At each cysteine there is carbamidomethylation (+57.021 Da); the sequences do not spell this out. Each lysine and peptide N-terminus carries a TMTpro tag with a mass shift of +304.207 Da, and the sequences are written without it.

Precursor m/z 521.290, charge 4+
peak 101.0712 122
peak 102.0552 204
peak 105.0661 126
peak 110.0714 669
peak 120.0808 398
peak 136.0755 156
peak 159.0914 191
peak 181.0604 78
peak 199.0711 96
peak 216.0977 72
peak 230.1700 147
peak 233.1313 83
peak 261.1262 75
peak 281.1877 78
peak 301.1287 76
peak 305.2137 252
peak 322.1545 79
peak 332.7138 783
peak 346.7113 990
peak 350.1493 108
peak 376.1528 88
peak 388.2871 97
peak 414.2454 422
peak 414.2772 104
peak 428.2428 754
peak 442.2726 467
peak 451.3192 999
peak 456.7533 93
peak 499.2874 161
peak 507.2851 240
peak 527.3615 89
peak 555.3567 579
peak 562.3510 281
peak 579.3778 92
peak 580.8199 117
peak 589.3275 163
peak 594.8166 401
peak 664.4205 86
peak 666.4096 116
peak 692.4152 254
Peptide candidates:
- HLHYWFVESQK [very high]
Modifications: only the fixed ones; Monoisotopic mass: 2081.1344 Da; Share of listed intensity explained: 73%; Bond coverage: 8 of 10; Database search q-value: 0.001; Organism: Homo sapiens; Order not fixed by the main ion series: W5-F6, V7-E8
Matched peaks: Imm-Q 101.0712, Imm-E 102.0552, Imm-H 110.0714, Imm-F 120.0808, Imm-Y 136.0755, Imm-W 159.0914, int(SQ) 216.0977, int(HY) 301.1287, intact tag 305.2137, int(YW-CO) 322.1545, b(3)^2 346.7113, int(YW) 350.1493, a(1) 414.2772, b(4)^2 428.2428, b(1) 442.2726, y(1) 451.3192, a(2) 527.3615, b(2) 555.3567, y(2)-NH3 562.3510, y(2) 579.3778, b(6)^2 594.8166, a(3) 664.4205, y(3) 666.4096, b(3) 692.4152

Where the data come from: Source species: Homo sapiens. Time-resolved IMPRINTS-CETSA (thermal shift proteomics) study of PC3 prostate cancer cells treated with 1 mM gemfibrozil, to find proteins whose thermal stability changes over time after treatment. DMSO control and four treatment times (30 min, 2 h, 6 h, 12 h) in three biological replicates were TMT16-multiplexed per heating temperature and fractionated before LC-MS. The sample: strain: PC3; fraction: 18. The digesting enzyme was trypsin. The peptide ions were fragmented by HCD; the mass spectrometer was Q Exactive.